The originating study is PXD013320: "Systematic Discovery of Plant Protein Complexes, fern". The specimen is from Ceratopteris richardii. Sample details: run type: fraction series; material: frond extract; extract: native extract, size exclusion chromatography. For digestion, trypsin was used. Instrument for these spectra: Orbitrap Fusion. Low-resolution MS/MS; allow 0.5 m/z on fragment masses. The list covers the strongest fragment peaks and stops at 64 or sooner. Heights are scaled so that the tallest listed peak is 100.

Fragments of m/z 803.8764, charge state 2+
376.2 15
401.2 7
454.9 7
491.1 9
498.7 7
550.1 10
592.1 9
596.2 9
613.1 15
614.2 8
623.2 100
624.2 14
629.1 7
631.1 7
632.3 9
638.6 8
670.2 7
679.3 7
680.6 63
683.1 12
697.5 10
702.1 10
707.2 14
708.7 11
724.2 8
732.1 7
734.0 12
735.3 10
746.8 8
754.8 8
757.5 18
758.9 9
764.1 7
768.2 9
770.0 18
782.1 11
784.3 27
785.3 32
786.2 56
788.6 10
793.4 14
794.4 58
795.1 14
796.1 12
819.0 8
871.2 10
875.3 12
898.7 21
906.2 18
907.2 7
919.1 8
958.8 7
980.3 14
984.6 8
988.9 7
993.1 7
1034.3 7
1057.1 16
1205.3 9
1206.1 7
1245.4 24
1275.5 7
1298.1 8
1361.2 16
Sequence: FVDPNQSSQIDSNR
Reliability: 0.99
Modifications: none
Theoretical neutral mass: 1605.7383 Da
Backbone bonds with an ion: 7 of 13
Observed mass: 1605.738 Da
Matched peaks:
376.2 15 y3+
401.2 7 y7-H2O++
454.9 7 n/a
491.1 9 y4+
498.7 7 n/a
550.1 10 n/a
592.1 9 n/a
596.2 9 n/a
613.1 15 n/a
614.2 8 n/a
623.2 100 y11++
624.2 14 n/a
629.1 7 n/a
631.1 7 n/a
632.3 9 n/a
638.6 8 n/a
670.2 7 n/a
679.3 7 n/a
680.6 63 y12++
683.1 12 b6-H2O+
697.5 10 n/a
702.1 10 n/a
707.2 14 n/a
708.7 11 n/a
724.2 8 n/a
732.1 7 y6+
734.0 12 n/a
735.3 10 n/a
746.8 8 n/a
754.8 8 n/a
757.5 18 n/a
758.9 9 n/a
764.1 7 n/a
768.2 9 n/a
770.0 18 n/a
782.1 11 n/a
784.3 27 n/a
785.3 32 n/a
786.2 56 n/a
788.6 10 n/a
793.4 14 n/a
794.4 58 n/a
795.1 14 n/a
796.1 12 n/a
819.0 8 n/a
871.2 10 n/a
875.3 12 b8+
898.7 21 n/a
906.2 18 y8+
907.2 7 y8+ M+1
919.1 8 n/a
958.8 7 n/a
980.3 14 n/a
984.6 8 n/a
988.9 7 n/a
993.1 7 n/a
1034.3 7 y9+
1057.1 16 n/a
1205.3 9 n/a
1206.1 7 n/a
1245.4 24 y11+
1275.5 7 n/a
1298.1 8 n/a
1361.2 16 n/a